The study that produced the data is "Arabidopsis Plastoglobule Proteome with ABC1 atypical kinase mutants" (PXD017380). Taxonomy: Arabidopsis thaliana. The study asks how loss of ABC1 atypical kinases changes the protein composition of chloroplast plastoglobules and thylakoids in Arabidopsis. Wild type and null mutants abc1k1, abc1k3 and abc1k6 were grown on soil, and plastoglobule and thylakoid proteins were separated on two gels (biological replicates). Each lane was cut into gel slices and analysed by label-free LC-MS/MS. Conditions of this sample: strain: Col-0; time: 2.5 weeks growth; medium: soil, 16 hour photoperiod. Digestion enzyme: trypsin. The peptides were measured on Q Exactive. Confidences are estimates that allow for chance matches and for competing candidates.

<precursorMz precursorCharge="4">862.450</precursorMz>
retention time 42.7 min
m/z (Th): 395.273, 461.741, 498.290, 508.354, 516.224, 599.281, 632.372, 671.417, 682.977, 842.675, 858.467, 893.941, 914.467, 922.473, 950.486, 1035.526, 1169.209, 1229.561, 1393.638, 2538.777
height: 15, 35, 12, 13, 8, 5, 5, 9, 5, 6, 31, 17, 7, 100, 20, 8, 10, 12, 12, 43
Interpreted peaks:
922.473	y(8)
461.741	y(8)++
395.273	b(4)
508.354	b(5) +L
671.417	b(6) +Y
893.941	b(16)++
950.486	b(17)++ +I
Best hit: PAILLYTADAGENWDRIPLSSQLP[Oxidation]GDMVFIK
Confidence: 35%
Next best: PAILLYTADAGENWDRIPLSSQLPGDM[Oxidation]VFIK [25%]; something else [40%]
Measured neutral mass: 3445.771 Da